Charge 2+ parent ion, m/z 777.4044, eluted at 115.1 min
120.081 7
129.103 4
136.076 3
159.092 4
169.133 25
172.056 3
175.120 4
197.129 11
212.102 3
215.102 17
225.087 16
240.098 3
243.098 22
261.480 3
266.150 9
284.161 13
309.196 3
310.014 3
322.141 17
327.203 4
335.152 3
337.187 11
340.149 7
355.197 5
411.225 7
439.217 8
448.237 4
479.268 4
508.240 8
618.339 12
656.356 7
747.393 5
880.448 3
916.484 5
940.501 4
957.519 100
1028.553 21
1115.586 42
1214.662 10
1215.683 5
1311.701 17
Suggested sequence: [Delta:H(2)C(2)]-ESPVSAPLEGLIC[Carbamidomethyl]R (good, 85%)
Modified residues: an acetaldehyde adduct on the N-terminus and carbamidomethylation on C13; Monoisotopic mass: 1552.7919 Da; Error: +1.5 ppm; Protein: Nuclear receptor corepressor 1 (Ncor1, Q60974); Measured neutral mass: 1552.794 Da; Order not fixed by the main ion series: E1-S2, P7-L8, G10-L11
Annotated peaks: y1 = 175.120, y2 = 335.152, y3 = 448.237, y5 = 618.339, y6 = 747.393, y8 = 957.519, y8^2 = 479.268, y9 = 1028.553, y10 = 1115.586, y11 = 1214.662, y12 = 1311.701, y12^2 = 656.356, b2 = 243.098, b3 = 340.149, b4 = 439.217, y8-NH3 = 940.501, b2-H2O = 225.087, b3-H2O = 322.141, b5-H2O = 508.240, a2 = 215.102, a4 = 411.225, internal-PV-CO = 169.133, internal-PV = 197.129, internal-SPV-H2O = 266.150, internal-SPV = 284.161, internal-PVSA = 355.197

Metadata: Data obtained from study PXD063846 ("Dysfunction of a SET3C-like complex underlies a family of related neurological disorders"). Sample species: Mus musculus. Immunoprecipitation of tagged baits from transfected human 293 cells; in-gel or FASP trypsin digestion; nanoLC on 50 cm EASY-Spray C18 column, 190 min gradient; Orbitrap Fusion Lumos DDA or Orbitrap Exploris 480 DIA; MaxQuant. Proteins were digested with trypsin. Fragmentation technique: HCD.